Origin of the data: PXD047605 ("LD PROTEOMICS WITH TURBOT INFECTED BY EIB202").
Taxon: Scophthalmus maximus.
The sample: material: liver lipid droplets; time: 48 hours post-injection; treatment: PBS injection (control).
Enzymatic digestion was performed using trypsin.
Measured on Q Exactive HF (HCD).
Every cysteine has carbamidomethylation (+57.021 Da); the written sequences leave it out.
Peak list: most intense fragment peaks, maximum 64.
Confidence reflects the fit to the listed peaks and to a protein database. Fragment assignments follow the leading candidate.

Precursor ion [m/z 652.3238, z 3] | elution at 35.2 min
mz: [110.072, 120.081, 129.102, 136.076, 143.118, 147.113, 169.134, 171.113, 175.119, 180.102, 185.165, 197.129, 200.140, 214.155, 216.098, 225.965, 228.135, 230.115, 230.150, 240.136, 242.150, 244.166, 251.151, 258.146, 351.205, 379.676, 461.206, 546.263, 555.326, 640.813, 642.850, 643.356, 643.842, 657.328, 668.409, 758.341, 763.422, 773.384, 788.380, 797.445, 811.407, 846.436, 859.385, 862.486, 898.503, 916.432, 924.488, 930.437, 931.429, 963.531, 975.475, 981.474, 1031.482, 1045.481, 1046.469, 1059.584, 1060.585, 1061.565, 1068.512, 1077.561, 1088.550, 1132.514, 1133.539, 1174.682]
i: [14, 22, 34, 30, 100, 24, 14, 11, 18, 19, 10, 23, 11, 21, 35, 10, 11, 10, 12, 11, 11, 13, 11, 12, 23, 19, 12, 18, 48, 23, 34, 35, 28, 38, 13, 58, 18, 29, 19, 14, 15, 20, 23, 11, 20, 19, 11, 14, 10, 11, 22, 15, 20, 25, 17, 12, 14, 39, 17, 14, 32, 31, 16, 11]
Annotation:
y1	175.119
b2-CH4SO	197.129
y7²⁺	379.676
b4	461.206
y5	546.263
y13-H2O²⁺	640.813
b6	657.328
y7	758.341
b8	811.407
y8	859.385
b9	924.488
y9	930.437
y10	1031.482
Possible sequences: {"LM(ox)AEPVPGITATPDEGNAR": "confident"}
Elemental formula: C82H135N23O30S
Calculated monoisotopic mass: 1953.9466 Da
Error: +1.5 ppm
Matched intensity: 22%
Bonds covered: 9 of 18
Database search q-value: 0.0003
Stretches of unproven order: L1-E4, P5-V6, P7-G8, P13-D14, E15-A18